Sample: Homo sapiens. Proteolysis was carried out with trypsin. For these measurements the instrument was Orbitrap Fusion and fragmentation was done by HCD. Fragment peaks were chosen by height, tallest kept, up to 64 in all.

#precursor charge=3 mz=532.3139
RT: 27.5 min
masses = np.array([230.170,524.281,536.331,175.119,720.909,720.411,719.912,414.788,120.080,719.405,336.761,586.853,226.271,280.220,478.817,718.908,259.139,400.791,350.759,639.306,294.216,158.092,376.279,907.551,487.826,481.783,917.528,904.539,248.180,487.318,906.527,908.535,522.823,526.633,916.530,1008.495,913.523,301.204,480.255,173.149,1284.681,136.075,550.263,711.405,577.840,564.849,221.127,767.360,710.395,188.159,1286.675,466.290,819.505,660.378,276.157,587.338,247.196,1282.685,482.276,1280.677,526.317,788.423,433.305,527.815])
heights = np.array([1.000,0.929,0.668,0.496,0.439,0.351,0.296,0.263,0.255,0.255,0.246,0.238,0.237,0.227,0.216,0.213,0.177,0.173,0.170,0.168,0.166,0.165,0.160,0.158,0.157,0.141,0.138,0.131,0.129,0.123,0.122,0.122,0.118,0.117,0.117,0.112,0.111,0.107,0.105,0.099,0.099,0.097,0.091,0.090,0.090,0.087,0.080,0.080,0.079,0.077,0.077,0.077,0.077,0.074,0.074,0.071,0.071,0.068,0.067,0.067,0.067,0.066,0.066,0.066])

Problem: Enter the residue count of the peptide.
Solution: The peptide has 9 residues.

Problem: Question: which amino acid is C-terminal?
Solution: It is arginine (R).

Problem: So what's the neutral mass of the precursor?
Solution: 1593.920 Da, from (m/z − 1.00728) × 3.

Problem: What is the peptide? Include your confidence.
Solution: {"(tmt)-K(tmt)IQQN(deam)TFTR": "99%"}

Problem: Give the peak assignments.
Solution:
imm(F): 120.080
y1-NH3: 158.092
y1: 175.119
whole tag: 230.170
y2-NH3: 259.139
b1 2+: 294.216
b2 2+: 350.759
b3 2+: 414.788
b4 2+: 478.817
y4: 524.281
parent-NH3 3+: 526.633
b5-NH3 2+: 527.815
b5 2+: 536.331
b6 2+: 586.853
y5: 639.306
y6: 767.360